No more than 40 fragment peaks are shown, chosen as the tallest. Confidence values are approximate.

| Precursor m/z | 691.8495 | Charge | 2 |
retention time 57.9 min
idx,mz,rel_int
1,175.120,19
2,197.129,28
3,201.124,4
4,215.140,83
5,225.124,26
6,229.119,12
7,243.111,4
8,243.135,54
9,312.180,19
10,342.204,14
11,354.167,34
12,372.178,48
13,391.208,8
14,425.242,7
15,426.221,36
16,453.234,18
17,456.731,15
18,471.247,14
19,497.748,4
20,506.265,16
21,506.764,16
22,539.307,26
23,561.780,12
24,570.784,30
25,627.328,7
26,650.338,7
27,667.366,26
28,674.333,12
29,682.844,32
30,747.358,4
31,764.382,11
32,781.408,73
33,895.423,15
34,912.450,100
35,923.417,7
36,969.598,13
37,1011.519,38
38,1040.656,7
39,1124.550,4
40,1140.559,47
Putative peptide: EIEVMNQLNHR (confidence 0.99)
Modifications: none; Calculated monoisotopic mass: 1381.6772 Da; Mass error: +5.2 ppm; Bond coverage: 10 of 10; Organism: Homo sapiens; Neutral mass: 1381.684 Da
Marked peaks: y1 = 175.12 | int(EV-CO) = 201.12 | a2 = 215.14 | b2-H2O = 225.12 | int(EV) = 229.12 | int(NQ) = 243.11 | b2 = 243.14 | y2 = 312.18 | int(IEV) = 342.20 | b3-H2O = 354.17 | b3 = 372.18 | y6^2 = 391.21 | y3 = 426.22 | b4-H2O = 453.23 | y7^2 = 456.73 | b4 = 471.25 | y8-NH3^2 = 497.75 | y8^2 = 506.27 | y8^2 iso1 = 506.76 | y4 = 539.31 | y9-H2O^2 = 561.78 | y9^2 = 570.78 | y10^2 = 627.33 | y5-NH3 = 650.34 | y5 = 667.37 | prec-H2O^2 = 682.84 | y6-NH3 = 764.38 | y6 = 781.41 | y7-NH3 = 895.42 | y7 = 912.45 | y8 = 1011.52 | y9 = 1140.56

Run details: Sample from Homo sapiens. The fragments were produced by HCD.